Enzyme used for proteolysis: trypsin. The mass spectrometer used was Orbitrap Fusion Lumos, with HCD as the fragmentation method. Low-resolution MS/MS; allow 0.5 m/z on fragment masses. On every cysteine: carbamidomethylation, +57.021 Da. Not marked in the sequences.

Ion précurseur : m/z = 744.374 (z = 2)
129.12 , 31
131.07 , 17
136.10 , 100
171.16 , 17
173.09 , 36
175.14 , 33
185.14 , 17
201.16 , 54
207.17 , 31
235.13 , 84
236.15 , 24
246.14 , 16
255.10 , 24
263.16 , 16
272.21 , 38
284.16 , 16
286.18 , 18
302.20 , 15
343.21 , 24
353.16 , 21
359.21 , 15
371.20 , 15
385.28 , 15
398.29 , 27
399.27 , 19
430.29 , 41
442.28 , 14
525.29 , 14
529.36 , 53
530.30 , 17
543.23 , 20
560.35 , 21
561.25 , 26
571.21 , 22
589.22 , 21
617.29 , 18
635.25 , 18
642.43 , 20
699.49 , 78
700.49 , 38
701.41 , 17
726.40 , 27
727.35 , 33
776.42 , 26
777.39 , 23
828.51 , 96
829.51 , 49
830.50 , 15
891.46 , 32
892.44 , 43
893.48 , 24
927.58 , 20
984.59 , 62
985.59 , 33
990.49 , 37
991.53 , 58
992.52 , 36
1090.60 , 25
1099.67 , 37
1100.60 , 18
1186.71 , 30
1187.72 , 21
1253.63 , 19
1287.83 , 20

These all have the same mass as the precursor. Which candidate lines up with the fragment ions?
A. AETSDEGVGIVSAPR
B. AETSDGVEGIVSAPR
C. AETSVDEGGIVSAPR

Select B (AETSDGVEGIVSAPR). b and y ion matches: 14 for A, 16 for B and 12 for C.

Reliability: high
Peak identities: 173.09 -> a2, 175.14 -> y1, 201.16 -> b2, 255.10 -> y2-NH3, 272.21 -> y2, 284.16 -> b3-H2O, 302.20 -> b3, 343.21 -> y3, 371.20 -> b4-H2O, 430.29 -> y4, 529.36 -> y5, 530.30 -> y5 M+1, 543.23 -> b6-H2O, 561.25 -> b6, 642.43 -> y6, 699.49 -> y7, 700.49 -> y7 M+1, 828.51 -> y8, 829.51 -> y8 M+1, 927.58 -> y9, 984.59 -> y10, 985.59 -> y10 M+1, 1099.67 -> y11, 1100.60 -> y11 M+1, 1186.71 -> y12, 1187.72 -> y12 M+1, 1287.83 -> y13